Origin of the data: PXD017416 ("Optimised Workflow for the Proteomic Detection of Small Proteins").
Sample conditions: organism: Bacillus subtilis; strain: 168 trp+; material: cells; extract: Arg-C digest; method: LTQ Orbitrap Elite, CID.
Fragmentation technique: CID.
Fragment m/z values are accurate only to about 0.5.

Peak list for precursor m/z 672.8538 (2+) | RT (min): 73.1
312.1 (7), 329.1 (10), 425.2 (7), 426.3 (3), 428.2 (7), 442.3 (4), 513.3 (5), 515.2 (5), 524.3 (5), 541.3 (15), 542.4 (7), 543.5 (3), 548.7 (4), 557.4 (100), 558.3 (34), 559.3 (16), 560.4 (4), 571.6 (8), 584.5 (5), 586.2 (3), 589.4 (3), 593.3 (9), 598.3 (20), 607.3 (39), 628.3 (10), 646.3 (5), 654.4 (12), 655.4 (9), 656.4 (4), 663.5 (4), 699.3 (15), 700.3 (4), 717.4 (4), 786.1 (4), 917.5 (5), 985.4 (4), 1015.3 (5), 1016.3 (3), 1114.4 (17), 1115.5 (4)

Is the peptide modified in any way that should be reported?
No, none to report.

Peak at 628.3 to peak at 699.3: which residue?
Observed 71.0, residue mass 71.0, matched to alanine (A).

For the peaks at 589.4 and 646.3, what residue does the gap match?
Measured gap 56.9 versus residue mass 57.0: a match to glycine (G).

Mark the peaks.
b5 (557.4); b13^2 (607.3); b5 iso1 (558.3); b13-H2O^2 (598.3); b12 (1114.4); b7 (699.3); b6 (628.3); b3 (329.1); b4 (428.2); b3-NH3 (312.1); y7 (646.3); y10 (917.5); b11 (985.4); b12 iso1 (1115.5); y8 (717.4); b7 iso1 (700.3); y6 (589.4)

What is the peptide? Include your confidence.
KEAVEAAGGTAEVI
Confidence: 0.99